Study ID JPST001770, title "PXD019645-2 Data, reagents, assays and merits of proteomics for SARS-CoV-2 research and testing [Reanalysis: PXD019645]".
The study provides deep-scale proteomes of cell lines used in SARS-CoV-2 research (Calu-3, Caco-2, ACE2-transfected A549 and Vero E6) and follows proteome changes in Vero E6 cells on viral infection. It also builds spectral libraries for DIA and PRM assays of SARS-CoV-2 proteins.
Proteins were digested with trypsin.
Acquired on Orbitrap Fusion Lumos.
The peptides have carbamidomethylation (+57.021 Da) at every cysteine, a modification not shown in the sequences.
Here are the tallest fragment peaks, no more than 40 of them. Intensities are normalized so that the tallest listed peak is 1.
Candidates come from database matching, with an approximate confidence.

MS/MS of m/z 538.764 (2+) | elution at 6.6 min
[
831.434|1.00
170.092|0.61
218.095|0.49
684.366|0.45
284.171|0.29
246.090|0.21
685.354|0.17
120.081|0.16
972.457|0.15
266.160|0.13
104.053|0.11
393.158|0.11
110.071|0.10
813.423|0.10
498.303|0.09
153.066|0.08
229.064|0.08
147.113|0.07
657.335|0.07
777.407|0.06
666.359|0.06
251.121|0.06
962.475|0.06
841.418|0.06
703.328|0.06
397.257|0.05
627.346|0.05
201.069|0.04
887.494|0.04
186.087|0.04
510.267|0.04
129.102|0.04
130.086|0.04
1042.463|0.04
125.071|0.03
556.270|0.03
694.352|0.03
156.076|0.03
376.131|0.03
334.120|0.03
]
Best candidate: NMFGETLHK
Chance of being right: 99%
Modifications: none | Monoisotopic mass: 1075.5121 Da | Matched intensity: 69% | Bond coverage: 8 of 8 | Residues whose order the peaks leave open: none
Annotated peaks: [(147.113, "y1"), (284.171, "y2"), (397.257, "y3"), (498.303, "y4"), (627.346, "y5"), (684.366, "y6"), (831.434, "y7"), (962.475, "y8"), (246.090, "b2"), (393.158, "b3"), (129.102, "y1-H2O"), (130.086, "y1-NH3"), (266.160, "y2-H2O"), (666.359, "y6-H2O"), (813.423, "y7-H2O"), (229.064, "b2-NH3"), (376.131, "b3-NH3"), (218.095, "a2"), (104.053, "imm(M)"), (110.071, "imm(H)"), (120.081, "imm(F)")]